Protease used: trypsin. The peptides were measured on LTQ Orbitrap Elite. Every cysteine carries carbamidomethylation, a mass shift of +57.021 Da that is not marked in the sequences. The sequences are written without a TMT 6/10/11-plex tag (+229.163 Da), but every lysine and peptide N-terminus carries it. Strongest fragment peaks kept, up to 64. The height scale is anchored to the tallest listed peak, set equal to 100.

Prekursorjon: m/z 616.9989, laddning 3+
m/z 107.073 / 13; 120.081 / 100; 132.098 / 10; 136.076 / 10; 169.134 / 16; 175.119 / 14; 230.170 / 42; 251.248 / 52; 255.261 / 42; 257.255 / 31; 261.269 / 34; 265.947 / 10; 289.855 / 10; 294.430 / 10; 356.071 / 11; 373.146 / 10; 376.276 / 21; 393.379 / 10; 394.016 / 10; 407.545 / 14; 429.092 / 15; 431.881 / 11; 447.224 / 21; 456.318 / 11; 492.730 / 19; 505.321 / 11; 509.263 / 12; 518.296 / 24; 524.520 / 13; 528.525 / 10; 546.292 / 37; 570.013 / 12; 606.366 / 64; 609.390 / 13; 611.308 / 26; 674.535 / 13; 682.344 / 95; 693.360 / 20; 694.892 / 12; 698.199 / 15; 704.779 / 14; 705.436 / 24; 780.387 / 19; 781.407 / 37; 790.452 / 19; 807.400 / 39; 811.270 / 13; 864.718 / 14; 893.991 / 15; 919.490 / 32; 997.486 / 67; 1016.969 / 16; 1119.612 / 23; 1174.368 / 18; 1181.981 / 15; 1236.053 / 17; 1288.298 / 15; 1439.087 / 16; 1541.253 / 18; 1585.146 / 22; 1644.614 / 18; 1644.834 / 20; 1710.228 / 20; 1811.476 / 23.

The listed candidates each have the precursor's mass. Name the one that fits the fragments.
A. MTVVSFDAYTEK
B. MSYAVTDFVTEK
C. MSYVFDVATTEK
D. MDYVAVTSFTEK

Final answer: B, MSYAVTDFVTEK. Matched b and y ions stand at 3 for A, 8 for B, 4 for C and 3 for D.

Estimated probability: 99%
Peak annotations:
120.081 → immonium F
136.076 → immonium Y
230.170 → whole tag
376.276 → y1
505.321 → y2
606.366 → y3
611.308 → b3
682.344 → b4
705.436 → y4
781.407 → b5
997.486 → b7